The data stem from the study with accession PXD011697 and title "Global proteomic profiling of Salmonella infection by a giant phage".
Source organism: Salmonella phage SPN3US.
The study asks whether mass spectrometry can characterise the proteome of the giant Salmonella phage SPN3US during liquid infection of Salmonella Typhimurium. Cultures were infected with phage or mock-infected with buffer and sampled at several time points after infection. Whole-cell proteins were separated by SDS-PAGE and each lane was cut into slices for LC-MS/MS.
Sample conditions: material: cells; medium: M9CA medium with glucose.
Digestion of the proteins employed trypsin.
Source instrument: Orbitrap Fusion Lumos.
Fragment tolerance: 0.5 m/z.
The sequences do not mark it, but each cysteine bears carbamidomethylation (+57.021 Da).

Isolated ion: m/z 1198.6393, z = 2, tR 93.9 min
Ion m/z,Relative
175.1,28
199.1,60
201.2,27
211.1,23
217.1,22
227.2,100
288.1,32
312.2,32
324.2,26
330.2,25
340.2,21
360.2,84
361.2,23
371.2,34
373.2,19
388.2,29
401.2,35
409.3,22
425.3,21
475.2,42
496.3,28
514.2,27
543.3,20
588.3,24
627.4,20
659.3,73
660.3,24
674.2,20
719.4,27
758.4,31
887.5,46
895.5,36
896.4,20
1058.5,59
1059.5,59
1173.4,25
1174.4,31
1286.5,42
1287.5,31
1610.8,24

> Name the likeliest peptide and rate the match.
LLLSEACPLILDYHVALDNAR (99%)

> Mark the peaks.
175.1 = y1, 199.1 = a2, 227.2 = b2, 312.2 = a3, 340.2 = b3, 360.2 = y3, 361.2 = y3 M+1, 409.3 = b4-H2O, 475.2 = y4, 588.3 = y5, 627.4 = b6, 659.3 = y6, 660.3 = y6 M+1, 758.4 = y7, 895.5 = y8, 896.4 = y8 M+1, 1058.5 = y9, 1173.4 = y10, 1286.5 = y11, 1287.5 = y11 M+1, 1610.8 = a14

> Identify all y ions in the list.
y1, y3, y4, y5, y6, y7, y8, y9, y10 and y11.

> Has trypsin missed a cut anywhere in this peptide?
No, none.

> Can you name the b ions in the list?
b2, b3 and b6.